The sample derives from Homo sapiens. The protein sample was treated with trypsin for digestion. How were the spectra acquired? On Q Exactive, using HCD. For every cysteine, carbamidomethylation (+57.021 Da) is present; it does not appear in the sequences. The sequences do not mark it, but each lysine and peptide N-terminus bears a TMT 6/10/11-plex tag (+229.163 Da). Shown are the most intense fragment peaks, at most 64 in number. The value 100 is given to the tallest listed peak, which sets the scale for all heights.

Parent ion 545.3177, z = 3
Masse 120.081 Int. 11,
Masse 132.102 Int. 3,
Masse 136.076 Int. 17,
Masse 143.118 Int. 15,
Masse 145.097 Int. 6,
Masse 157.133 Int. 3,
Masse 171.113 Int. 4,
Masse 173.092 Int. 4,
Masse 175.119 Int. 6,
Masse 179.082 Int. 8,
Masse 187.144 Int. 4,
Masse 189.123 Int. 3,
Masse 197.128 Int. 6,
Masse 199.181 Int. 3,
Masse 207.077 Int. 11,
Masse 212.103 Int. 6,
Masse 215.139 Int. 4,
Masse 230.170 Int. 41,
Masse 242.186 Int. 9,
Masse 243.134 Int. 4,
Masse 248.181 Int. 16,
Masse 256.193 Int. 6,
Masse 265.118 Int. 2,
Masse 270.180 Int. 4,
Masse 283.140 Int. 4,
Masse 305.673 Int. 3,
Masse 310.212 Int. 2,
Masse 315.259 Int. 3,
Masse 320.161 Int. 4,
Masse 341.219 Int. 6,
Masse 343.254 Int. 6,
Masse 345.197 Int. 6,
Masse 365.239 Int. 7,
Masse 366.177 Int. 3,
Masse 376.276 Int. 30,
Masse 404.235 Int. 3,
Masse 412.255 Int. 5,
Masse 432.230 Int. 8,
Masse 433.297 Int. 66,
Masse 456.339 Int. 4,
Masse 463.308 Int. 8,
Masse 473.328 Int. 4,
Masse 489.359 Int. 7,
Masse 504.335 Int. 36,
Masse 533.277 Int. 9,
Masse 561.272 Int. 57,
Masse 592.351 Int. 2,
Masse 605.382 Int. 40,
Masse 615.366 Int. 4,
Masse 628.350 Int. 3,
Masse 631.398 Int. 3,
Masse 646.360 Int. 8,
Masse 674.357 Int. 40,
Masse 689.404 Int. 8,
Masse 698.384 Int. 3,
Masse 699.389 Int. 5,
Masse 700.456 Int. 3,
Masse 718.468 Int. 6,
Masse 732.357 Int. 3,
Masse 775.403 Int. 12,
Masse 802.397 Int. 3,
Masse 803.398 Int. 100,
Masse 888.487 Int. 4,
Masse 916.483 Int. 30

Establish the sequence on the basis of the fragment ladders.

The precursor ion at m/z 545.3177 carries charge 3+, so its neutral mass is 1632.931 Da.

y ions in order from the C-terminus, measured from water plus a proton (19.018):
y1 376.276: +357.258 = K(+229.16)
y2 433.297: +57.021 = G
y3 504.335: +71.038 = A
y4 605.382: +101.047 = T
y5 718.468: +113.086 = L/I
End of the y ladder to MH+: 915.47 = an unresolved gap

b series, read from the N-terminus, beginning at a proton (1.007):
b1 345.197: +344.190 = D with the terminal +229.16
b2 432.230: +87.033 = S
b3 561.272: +129.042 = E
b4 674.357: +113.085 = L/I
b5 803.398: +129.041 = E
b6 916.483: +113.085 = L/I

Result: DSEIELLTAGK, 1632.934 Da (calculated). The masses do not tell L from I, so that choice is not read from the ladders.

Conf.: 99%
Peak assignments: 803.398 b5+; 433.297 y2+; 561.272 b3+; 230.170 whole tag; 605.382 y4+; 674.357 b4+; 504.335 y3+; 376.276 y1+; 916.483 b6+; 775.403 a5+; 533.277 a3+; 646.360 a4+; 432.230 b2+; 197.128 internal LT-H2O; 345.197 b1+; 145.097 internal TA-CO; 718.468 y5+; 888.487 a6+; 215.139 internal LT; 173.092 internal TA; 187.144 internal LT-CO; 243.134 internal EI; 700.456 y5-H2O+; 404.235 a2+